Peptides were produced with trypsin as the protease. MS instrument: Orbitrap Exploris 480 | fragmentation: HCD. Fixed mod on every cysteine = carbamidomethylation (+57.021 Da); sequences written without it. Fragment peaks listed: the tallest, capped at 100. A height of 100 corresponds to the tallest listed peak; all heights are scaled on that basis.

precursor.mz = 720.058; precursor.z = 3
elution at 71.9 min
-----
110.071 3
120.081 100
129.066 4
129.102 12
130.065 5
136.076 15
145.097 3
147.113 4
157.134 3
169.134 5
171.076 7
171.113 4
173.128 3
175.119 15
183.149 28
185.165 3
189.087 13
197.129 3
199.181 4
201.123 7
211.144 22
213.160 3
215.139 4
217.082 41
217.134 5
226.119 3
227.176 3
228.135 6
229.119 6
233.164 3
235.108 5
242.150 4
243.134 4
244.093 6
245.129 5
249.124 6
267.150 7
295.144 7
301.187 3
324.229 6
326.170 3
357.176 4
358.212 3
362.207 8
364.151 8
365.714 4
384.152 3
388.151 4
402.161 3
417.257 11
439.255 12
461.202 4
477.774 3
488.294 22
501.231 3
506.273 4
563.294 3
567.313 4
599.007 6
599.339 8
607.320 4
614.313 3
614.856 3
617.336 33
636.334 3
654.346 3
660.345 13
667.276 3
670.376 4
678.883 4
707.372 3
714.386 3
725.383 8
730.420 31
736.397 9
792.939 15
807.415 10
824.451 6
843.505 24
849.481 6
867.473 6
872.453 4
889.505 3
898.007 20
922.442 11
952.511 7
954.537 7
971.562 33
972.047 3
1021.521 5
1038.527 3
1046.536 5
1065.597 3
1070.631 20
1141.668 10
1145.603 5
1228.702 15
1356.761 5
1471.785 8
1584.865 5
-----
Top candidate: TDFPILDQSAVQLLEAGGKR - 99%
PTMs: none
Elemental formula: C95H156N26O31
Matched intensity: 73%
Bond coverage: 16 of 19
Observed mass: 2157.152 Da
Residues the ladder does not order: T1-D2, G17-K19
Peak labels: 175.12 [y1], 417.26 [y4], 488.29 [y5], 617.34 [y6], 730.42 [y7], 365.71 [y7 2+], 843.51 [y8], 971.56 [y9], 1070.63 [y10], 1141.67 [y11], 1228.70 [y12], 614.86 [y12 2+], 1356.76 [y13], 678.88 [y13 2+], 1471.79 [y14], 736.40 [y14 2+], 1584.87 [y15], 792.94 [y15 2+], 849.48 [y16 2+], 898.01 [y17 2+], 599.01 [y17 3+], 217.08 [b2], 364.15 [b3], 461.20 [b4], 954.54 [y9-NH3], 477.77 [y9-NH3 2+], 670.38 [y13-NH3 2+], 189.09 [a2], 714.39 [p-NH3 3+], 129.07 [AG internal], 171.11 [AV internal], 183.15 [PI-CO internal], 199.18 [IL-CO internal], 201.12 [LD-CO internal], 211.14 [PI internal], 215.14 [LE-CO internal], 217.13 [FP-CO internal], 227.18 [IL internal], 228.14 [VQ internal], 229.12 [LD internal], 242.15 [QL internal], 243.13 [LE internal], 244.09 [DQ internal], 245.13 [FP internal], 324.23 [PIL internal], 357.18 [LDQ internal], 358.21 [FPI internal], 402.16 [DQSA internal], 439.26 [PILD internal], 567.31 [PILDQ internal], 654.35 [PILDQS internal], 120.08 [imm(F)], 599.34 [y17 3+ 13C]